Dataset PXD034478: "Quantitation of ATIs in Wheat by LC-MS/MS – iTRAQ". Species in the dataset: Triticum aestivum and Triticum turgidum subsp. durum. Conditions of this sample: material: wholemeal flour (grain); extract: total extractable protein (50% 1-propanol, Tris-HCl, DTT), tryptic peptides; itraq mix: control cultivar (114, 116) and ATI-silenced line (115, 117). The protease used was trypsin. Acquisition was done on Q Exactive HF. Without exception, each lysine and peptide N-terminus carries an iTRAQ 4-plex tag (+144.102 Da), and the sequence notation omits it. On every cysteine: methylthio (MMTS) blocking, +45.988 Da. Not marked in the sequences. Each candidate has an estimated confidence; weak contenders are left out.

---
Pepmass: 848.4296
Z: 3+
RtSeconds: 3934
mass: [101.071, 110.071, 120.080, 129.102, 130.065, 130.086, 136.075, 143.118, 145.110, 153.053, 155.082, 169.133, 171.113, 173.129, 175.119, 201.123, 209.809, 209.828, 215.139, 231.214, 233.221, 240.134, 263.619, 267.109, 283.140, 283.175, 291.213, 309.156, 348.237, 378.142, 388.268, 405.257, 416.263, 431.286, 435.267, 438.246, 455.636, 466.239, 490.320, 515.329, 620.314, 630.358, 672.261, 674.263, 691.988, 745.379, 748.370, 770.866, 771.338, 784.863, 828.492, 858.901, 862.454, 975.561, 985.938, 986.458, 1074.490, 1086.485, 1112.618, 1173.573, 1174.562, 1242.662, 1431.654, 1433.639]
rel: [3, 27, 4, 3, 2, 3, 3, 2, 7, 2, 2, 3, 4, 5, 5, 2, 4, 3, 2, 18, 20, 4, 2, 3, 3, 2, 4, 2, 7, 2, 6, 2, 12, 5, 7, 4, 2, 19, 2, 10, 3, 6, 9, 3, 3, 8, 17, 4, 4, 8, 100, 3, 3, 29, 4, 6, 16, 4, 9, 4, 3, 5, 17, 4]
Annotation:
m/z 110.071: imm H
m/z 120.080: imm F
m/z 145.110: tag ion
m/z 155.082: internal PG
m/z 173.129: internal SL-CO
m/z 175.119: y1
m/z 201.123: internal SL
m/z 215.139: internal TL
m/z 267.109: internal EH
m/z 388.268: a3
m/z 416.263: b3
m/z 515.329: b4
m/z 630.358: b5
m/z 745.379: b6
m/z 784.863: b13^2
m/z 828.492: y8
m/z 975.561: y9
m/z 1112.618: y10
m/z 1173.573: b10
m/z 1431.654: b12
Proposed peptides:
* ASLVN(deam)DVDDVEEHFPGTLTAIR [90%]
PTMs: deamidation on N5
Formula: C108[13C]3H175N28[15N]O39
Theoretical neutral mass: 2542.2673 Da
Error: -0.1 ppm
Matched intensity: 54%
Bonds covered: 9 of 21
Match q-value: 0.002
Residues whose order the peaks leave open: A1-L3, V7-V10, P15-I21